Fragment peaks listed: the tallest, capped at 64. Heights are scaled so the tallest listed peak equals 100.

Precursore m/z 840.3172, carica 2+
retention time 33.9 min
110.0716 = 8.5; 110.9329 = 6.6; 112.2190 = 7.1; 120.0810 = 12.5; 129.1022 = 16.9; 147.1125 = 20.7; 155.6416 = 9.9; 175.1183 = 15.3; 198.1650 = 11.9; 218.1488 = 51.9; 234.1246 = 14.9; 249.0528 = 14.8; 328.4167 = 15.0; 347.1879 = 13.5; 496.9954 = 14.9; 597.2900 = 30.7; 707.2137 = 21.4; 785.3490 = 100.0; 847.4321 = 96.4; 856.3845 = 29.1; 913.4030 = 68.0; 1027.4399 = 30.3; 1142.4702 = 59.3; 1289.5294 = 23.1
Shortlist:
- DC(cam)N(deam)FDNGAGMSYEAK | 98%
PTMs: carbamidomethylation on C2 and deamidation on N3 | Calculated mass: 1678.6239 Da | Precursor error: -2.4 ppm | Bonds covered: 10 of 14 | Taxon: Homo sapiens | Residues the ladder does not order: D1-N3, G9-M10, S11-Y12
Matched peaks:
Imm-F	120.0810
y1-H2O	129.1022
y1	147.1125
y2	218.1488
y3	347.1879
y5	597.2900
y7	785.3490
y8	856.3845
y9	913.4030
y10	1027.4399
y11	1142.4702
y12	1289.5294

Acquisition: Sample from Homo sapiens. The enzyme used for digestion was trypsin. The fragmentation method was HCD.